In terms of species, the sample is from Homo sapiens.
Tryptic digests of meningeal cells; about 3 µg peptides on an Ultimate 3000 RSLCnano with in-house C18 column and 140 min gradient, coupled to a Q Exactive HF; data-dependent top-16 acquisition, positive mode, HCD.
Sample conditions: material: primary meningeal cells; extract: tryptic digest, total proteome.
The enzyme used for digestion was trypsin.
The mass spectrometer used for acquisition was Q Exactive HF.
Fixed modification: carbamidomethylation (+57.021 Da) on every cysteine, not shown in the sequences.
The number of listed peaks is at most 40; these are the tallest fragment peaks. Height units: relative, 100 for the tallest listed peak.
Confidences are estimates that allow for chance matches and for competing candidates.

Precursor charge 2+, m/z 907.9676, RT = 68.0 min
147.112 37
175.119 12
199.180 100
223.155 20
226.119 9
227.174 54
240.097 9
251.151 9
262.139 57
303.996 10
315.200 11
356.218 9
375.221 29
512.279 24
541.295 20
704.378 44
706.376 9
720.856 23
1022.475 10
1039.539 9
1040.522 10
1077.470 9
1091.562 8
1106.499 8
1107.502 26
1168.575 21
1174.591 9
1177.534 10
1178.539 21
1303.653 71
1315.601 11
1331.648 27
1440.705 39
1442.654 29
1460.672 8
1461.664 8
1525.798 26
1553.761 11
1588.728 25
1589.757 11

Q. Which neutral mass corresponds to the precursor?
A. Taking the proton mass 1.00728 off the m/z and then multiplying by 2 gives 1813.921 Da.

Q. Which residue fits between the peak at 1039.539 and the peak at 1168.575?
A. The gap is 129.036, which matches glutamate (E), residue mass 129.043.

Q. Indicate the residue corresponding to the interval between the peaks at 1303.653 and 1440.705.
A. The distance between the peaks is 137.052, which fits the residue mass of histidine (H), 137.059.

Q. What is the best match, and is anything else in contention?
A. LIEQYELREEHIDK (0.99)

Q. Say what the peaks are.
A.
147.11,y1
262.14,y2
375.22,y3
512.28,y4
1039.54,y8
1168.58,y9
1331.65,y10
1588.73,y12
227.17,b2
356.22,b3
1174.59,b9
1303.65,b10
1440.71,b11
720.86,b11^2
1553.76,b12
199.18,a2
1525.80,a12
223.16,int HI-CO
251.15,int HI

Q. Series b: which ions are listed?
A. b2, b3, b9, b10, b11 and b12.

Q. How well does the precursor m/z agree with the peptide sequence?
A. From the calculated m/z, 907.9678, an error of -0.2 ppm follows.

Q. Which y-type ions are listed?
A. y1, y2, y3, y4, y8, y9, y10 and y12.

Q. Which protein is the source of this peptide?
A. Alpha-taxilin (TXLNA, P40222), residues 312 to 325.